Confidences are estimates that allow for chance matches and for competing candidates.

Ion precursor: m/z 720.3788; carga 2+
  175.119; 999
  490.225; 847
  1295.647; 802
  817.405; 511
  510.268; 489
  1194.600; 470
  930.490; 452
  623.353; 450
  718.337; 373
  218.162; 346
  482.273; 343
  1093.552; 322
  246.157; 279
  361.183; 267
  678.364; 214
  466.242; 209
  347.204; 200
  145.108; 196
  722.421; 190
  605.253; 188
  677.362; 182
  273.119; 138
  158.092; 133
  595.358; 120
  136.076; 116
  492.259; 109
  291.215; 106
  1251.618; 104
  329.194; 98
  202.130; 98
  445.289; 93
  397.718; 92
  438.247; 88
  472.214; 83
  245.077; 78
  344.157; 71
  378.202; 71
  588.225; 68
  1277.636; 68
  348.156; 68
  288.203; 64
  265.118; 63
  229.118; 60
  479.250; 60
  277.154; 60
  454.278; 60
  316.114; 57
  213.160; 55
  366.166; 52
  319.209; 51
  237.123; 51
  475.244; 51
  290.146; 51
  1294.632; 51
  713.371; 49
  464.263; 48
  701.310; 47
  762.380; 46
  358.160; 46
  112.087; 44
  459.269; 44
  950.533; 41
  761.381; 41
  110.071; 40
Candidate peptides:
- (+144.10)-TTYLVLDEADR, probability 0.99
Modified residues: an iTRAQ 4-plex tag on the N-terminus; Elemental formula: C60[13C]3H102N15[15N]O22; Mass error: +0.3 ppm; Matched intensity: 76%; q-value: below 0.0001; Species: Mus musculus; Precursor neutral mass: 1438.743 Da
Peak assignments:
112.09 R-17 immonium
136.08 Y immonium
145.11 tag ion
158.09 y(1)-17
175.12 y(1)
213.16 int LV
218.16 a(1)
229.12 int LD
237.12 int TY-28
245.08 int DE
246.16 b(1)
265.12 int TY
273.12 y(2)-17
277.15 int YL
290.15 y(2)
316.11 int DEA
319.21 a(2)
329.19 b(2)-18
344.16 y(3)-17
347.20 b(2)
358.16 int LDE
361.18 y(3)
378.20 int TYL
472.21 y(4)-18
482.27 a(3)
490.23 y(4)
492.26 b(3)-18
510.27 b(3)
588.23 y(5)-17
595.36 a(4)
605.25 y(5)
623.35 b(4)
701.31 y(6)-17
718.34 y(6)
722.42 b(5)
817.41 y(7)
930.49 y(8)
950.53 b(7)
1093.55 y(9)
1194.60 y(10)

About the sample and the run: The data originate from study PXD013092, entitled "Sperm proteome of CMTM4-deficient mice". The sample is from Mus musculus. Conditions of this sample: material: sperm; itraq mix: Cmtm4 knockout and wild type. Proteolysis was carried out with trypsin. Recorded on Q Exactive.